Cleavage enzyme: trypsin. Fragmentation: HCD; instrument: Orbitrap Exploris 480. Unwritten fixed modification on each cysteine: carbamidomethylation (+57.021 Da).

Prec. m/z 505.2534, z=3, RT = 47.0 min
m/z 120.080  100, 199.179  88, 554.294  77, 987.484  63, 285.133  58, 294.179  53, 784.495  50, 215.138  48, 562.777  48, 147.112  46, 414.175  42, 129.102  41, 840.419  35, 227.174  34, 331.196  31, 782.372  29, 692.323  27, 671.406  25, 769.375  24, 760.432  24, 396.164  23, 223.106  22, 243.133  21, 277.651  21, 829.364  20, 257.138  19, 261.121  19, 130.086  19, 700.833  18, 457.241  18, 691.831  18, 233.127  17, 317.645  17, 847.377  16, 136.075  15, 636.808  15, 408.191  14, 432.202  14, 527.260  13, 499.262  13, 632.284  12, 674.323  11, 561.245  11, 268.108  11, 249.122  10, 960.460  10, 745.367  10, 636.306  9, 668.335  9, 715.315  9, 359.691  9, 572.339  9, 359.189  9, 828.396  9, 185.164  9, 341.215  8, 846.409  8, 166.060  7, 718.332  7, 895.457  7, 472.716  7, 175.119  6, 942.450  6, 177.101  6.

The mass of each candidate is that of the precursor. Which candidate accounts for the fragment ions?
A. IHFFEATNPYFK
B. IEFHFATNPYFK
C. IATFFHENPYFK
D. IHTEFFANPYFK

Answer: B (IEFHFATNPYFK). Totals of matched b and y ions: 13 for A, 18 for B, 10 for C and 9 for D.

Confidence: secure, 99%
Interpreted peaks:
- 147.11: y1
- 294.18: y2
- 457.24: y3
- 554.29: y4
- 277.65: y4++
- 668.34: y5
- 769.38: y6
- 840.42: y7
- 987.48: y8
- 562.78: y9++
- 636.31: y10++
- 700.83: y11++
- 243.13: b2
- 527.26: b4
- 674.32: b5
- 745.37: b6
- 846.41: b7
- 960.46: b8
- 129.10: y1-H2O
- 130.09: y1-NH3
- 691.83: y11-H2O++
- 692.32: y11-NH3++
- 828.40: b7-H2O
- 942.45: b8-H2O
- 215.14: a2
- 499.26: a4
- 233.13: int(PY-CO)
- 257.14: int(FH-CO)
- 261.12: int(PY)
- 285.13: int(FH)
- 396.16: int(EFH-H2O)
- 408.19: int(PYF)
- 414.18: int(EFH)
- 432.20: int(FHF)
- 561.25: int(EFHF)
- 120.08: imm. F
- 136.08: imm. Y